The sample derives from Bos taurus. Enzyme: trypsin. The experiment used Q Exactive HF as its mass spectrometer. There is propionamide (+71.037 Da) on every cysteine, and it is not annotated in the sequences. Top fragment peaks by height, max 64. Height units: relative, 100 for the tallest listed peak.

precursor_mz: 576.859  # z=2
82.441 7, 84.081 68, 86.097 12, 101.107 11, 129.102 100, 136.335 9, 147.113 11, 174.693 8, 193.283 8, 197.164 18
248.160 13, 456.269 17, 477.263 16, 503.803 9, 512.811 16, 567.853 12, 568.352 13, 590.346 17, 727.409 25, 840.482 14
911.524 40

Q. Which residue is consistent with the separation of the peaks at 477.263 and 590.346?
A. A residue mass of 113.084, that of leucine or isoleucine (L/I), matches the observed gap of 113.083.

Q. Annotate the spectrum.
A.
147.113 → y(1) +K
248.160 → y(2) +T
477.263 → y(4) +TQ
590.346 → y(5) +L
727.409 → y(6) +H
840.482 → y(7) +L
911.524 → y(8) +A
456.269 → y(8)^2
512.811 → y(9)^2 +I
503.803 → b(9)^2
129.102 → y(1)-18
101.107 → a(1)
567.853 → precursor-18^2
568.352 → precursor-17^2
84.081 → imm K-17
86.097 → imm L/I

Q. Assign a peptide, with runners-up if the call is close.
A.
1. KIALHLTQTK, 99%